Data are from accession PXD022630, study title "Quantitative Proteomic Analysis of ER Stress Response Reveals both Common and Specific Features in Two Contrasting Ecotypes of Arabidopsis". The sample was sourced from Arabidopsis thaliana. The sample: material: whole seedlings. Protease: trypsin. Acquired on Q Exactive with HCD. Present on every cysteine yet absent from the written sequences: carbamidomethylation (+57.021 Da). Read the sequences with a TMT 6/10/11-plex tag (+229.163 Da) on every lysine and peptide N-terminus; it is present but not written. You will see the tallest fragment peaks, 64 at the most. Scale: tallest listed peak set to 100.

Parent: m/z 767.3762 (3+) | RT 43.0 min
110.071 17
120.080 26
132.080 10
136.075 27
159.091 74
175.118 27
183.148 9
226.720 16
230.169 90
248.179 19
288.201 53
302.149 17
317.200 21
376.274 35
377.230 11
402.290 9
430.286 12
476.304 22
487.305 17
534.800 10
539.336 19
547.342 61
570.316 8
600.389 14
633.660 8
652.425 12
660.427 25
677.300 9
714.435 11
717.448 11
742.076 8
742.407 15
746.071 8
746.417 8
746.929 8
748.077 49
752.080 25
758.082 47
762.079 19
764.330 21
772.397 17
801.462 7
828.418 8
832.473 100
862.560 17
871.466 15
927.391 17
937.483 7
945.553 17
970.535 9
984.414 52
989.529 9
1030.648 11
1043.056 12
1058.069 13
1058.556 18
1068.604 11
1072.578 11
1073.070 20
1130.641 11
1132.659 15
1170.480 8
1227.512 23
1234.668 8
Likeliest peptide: FVAIGDLQGWGYSNCDIR
Estimated probability: 99%
Mods: only the fixed ones | Elemental formula: C100[13C]4H155N26[15N]O30S | Monoisotopic mass: 2299.1258 Da | Backbone bonds with an ion: 14 of 17 | Residues whose order the peaks leave open: F1-V2, N14-D16
What each peak is: 120.080 -> imm F | 136.075 -> imm Y | 159.091 -> imm W | 175.118 -> y1 | 230.169 -> whole tag | 288.201 -> y2 | 476.304 -> b2 | 547.342 -> b3 | 660.427 -> b4 | 677.300 -> y5 | 717.448 -> b5 | 764.330 -> y6 | 832.473 -> b6 | 927.391 -> y7 | 945.553 -> b7 | 984.414 -> y8 | 1130.641 -> b9 | 1170.480 -> y9 | 1227.512 -> y10